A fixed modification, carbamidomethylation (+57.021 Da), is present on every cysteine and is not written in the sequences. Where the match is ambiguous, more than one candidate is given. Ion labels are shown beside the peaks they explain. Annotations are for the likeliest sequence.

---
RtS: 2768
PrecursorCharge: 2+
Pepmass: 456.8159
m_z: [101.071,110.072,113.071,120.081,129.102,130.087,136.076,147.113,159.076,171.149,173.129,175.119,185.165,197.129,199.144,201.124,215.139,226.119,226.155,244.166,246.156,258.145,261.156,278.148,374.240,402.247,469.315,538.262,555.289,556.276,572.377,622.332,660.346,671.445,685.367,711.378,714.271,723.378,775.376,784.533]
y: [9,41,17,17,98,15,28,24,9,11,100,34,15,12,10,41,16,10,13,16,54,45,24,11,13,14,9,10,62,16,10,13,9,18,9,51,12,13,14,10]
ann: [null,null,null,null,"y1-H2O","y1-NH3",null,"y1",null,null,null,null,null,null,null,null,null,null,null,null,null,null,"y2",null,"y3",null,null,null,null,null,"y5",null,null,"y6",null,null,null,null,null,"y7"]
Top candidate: KLVVVINK
Match confidence: 0.90
Close rivals: -
Modifications: none | Calculated monoisotopic mass: 911.6168 Da | Error: +0.5 ppm | Share of listed intensity explained: 22% | Backbone bonds with an ion: 6 of 7 | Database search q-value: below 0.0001 | From protein: Tr-type G domain-containing protein (DPMN_181602, A0A9D4DE13) | Location: 274-281 | Order not fixed by the main ion series: none

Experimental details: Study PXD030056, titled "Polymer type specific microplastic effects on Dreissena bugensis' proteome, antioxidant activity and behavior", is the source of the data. The biological source of the sample is Dreissena rostriformis bugensis. Recorded for this sample: material: digestive gland. The protease here was trypsin. Data were collected on Q Exactive HF-X.